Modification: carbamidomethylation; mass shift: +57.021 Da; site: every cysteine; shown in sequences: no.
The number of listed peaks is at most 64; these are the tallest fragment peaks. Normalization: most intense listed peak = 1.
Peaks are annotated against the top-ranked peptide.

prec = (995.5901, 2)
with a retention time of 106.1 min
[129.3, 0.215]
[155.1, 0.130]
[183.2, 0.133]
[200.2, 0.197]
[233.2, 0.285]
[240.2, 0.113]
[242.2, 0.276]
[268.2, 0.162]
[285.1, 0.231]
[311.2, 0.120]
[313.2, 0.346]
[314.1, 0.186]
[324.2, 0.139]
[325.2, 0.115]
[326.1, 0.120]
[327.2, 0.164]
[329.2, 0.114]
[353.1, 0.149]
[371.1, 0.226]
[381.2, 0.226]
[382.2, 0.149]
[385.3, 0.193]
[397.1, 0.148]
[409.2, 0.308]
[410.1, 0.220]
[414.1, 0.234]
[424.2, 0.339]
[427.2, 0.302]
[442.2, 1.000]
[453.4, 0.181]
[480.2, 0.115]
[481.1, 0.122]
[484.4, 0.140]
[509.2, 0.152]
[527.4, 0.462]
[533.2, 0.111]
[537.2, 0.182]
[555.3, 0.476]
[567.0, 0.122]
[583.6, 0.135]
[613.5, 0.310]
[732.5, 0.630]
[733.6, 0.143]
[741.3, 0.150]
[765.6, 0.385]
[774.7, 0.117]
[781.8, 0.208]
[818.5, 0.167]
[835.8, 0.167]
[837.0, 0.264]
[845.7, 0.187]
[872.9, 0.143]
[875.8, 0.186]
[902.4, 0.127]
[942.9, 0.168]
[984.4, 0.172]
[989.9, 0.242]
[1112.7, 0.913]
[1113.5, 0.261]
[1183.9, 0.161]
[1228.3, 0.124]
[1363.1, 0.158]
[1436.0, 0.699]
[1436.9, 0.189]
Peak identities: 732.5 y6 | 845.7 y7 +L | 1112.7 y10 +PGI | 613.5 y11++ +I | 1436.0 y13 +PI | 200.2 b3 +AAG | 313.2 b4 +I | 442.2 b5 +E | 555.3 b6 +I | 765.6 b8 +PI | 129.3 y1-H2O | 424.2 b5-H2O | 537.2 b6-H2O | 527.4 a6 | 733.6 y6 M+1 | 1113.5 y10 M+1
Putative peptide: AAGIEIPIIPGILPVQNFK
Conf.: very likely
Also possible: n/a
Modified residues: none; Formula: C95H156N22O24; Theoretical neutral mass: 1989.1663 Da; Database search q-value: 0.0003; Taxon: Methylorubrum extorquens; Precursor neutral mass: 1989.166 Da; Stretches of unproven order: A1-G3, P7-I8, P10-I12, P14-K19

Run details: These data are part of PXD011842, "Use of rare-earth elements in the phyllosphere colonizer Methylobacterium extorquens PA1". The sample under study is from Methylorubrum extorquens PA1. Proteins were cut into peptides with trypsin. Spectra from Orbitrap Fusion, fragmentation method HCD. Fragment m/z values are accurate only to about 0.5.